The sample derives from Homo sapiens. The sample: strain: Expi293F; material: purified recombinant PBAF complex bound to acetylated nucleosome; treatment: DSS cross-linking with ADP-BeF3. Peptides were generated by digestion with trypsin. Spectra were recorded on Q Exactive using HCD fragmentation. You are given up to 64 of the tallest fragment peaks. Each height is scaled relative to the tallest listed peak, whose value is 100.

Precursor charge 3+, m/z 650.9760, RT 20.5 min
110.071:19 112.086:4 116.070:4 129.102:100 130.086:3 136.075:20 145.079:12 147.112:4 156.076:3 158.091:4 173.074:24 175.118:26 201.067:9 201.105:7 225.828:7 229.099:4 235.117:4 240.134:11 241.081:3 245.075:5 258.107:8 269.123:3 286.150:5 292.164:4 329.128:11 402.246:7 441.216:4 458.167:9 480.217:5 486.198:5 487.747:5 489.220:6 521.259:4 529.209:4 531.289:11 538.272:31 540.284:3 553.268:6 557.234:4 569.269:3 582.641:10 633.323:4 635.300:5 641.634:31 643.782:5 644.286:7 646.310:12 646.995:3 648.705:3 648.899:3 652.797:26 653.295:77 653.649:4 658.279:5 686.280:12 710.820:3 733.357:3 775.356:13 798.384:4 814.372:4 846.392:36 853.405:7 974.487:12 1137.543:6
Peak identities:
mz,ion
175.118,y1+ +R
402.246,y3+ +VQ
531.289,y4+ +E
646.310,y5+ +D
775.356,y6+ +E
846.392,y7+ +A
974.487,y8+ +K
487.747,y8++
1137.543,y9+ +Y
569.269,y9++
633.323,y10++ +K
733.357,y12++ +AE
486.198,b4+
557.234,b5+ +A
686.280,b6+ +E
814.372,b7+ +K
489.220,b8++ +Y
553.268,b9++ +K
653.295,b11++ +AE
710.820,b12++ +D
158.091,y1-NH3+
286.150,y2-NH3+
229.099,b2-H2O+
480.217,b8-H2O++
658.279,a6+
112.086,immonium R-NH3
136.075,immonium Y
Sequences that fit:
1. M[Oxidation]VQE[Dehydrated]AEKYKAEDEVQR: 80%
Precursor neutral mass: 1949.906 Da